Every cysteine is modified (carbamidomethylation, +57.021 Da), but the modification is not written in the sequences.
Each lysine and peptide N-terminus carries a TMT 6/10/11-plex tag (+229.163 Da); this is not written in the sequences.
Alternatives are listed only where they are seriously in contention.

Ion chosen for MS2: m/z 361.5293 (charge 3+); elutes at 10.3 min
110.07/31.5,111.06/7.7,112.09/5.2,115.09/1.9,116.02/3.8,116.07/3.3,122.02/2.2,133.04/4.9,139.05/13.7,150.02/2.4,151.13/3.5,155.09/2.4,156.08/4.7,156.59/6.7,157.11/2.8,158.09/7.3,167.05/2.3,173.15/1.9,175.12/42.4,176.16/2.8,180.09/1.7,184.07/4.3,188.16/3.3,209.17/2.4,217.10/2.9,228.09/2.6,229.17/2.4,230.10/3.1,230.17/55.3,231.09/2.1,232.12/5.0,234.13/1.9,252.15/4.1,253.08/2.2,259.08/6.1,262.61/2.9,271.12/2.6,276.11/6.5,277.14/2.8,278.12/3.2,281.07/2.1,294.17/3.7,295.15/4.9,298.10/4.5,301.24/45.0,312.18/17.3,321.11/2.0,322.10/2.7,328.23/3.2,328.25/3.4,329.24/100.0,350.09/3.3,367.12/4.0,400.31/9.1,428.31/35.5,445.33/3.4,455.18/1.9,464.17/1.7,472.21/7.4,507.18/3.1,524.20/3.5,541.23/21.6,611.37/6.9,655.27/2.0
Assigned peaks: 175.12: y1 +R, 312.18: y2 +H, 156.59: y2²⁺, 472.21: y3 +C, 541.23: y4 +S(-18.01), 271.12: y4²⁺, 655.27: y5 +N, 329.24: b1 +V, 428.31: b2 +V, 611.37: b4 +NS(-18.01), 157.11: y1-H2O, 158.09: y1-NH3, 294.17: y2-H2O, 295.15: y2-NH3, 455.18: y3-NH3, 228.09: y3-NH3²⁺, 524.20: y4-NH3, 262.61: y4-NH3²⁺, 301.24: a1, 400.31: a2, 156.08: internal-NS(-18.01)-CO, 184.07: internal-NS(-18.01), 298.10: internal-CH, 367.12: internal-S(-18.01)CH, 110.07: immonium H, 112.09: immonium R-NH3, 133.04: immonium C(cam), 230.17: whole tag
Suggested sequence: VVNS(-18.01)CHR (prob. 90%)
Modified residues: dehydration on S4 | Elemental formula: C42[13C]4H76N15[15N]O12S | Precursor error: +0.6 ppm | From protein: T-complex protein 1 subunit epsilon (CCT5, P48643) | Protein positions: 177-183

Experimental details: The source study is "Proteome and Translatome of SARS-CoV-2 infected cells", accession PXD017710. The sample was prepared from Homo sapiens. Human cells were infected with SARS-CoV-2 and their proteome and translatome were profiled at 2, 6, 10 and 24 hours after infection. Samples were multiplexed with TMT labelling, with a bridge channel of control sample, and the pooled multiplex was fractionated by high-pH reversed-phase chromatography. Sample conditions: run type: fraction series; material: cells; fraction: 8. Cleavage enzyme: trypsin. These are HCD spectra acquired on Q Exactive HF.